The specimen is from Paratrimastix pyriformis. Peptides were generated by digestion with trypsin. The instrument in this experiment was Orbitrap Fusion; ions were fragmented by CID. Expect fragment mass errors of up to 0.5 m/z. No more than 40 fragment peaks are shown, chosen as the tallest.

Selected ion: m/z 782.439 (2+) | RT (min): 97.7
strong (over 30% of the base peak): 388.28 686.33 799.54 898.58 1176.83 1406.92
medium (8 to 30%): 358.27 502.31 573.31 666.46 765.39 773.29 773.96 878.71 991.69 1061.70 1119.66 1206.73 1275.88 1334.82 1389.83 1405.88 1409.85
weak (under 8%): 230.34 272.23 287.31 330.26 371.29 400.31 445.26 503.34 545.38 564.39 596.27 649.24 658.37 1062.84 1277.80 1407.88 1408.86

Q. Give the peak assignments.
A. 388.28 -> y3, 503.34 -> y4, 666.46 -> y5, 765.39 -> y6, 878.71 -> y7, 991.69 -> y8, 1119.66 -> y10, 1206.73 -> y11, 1277.80 -> y12, 287.31 -> b1, 358.27 -> b2, 445.26 -> b3, 502.31 -> b4, 573.31 -> b5, 686.33 -> b6, 799.54 -> b7, 898.58 -> b8, 1061.70 -> b9, 1176.83 -> b10, 1275.88 -> b11, 1389.83 -> b12, 272.23 -> y2-NH3, 371.29 -> y3-NH3, 649.24 -> y5-NH3, 330.26 -> a2, 545.38 -> a5, 658.37 -> a6, 773.29 -> parent-H2O++, 1062.84 -> b9 M+1

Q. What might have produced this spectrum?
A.
1. [TMT6plex]-GASGALLVYDVNR, confident

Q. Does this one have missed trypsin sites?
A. Missed cleavages: none.

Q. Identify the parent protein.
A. Ras-related protein Rab-2B (PAPYR_5833, A0ABQ8UGR3), residues 77 to 89.

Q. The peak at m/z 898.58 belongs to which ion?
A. The ion b8 accounts for m/z 898.58: the first 8 residues (GASGALLV), charge 1+.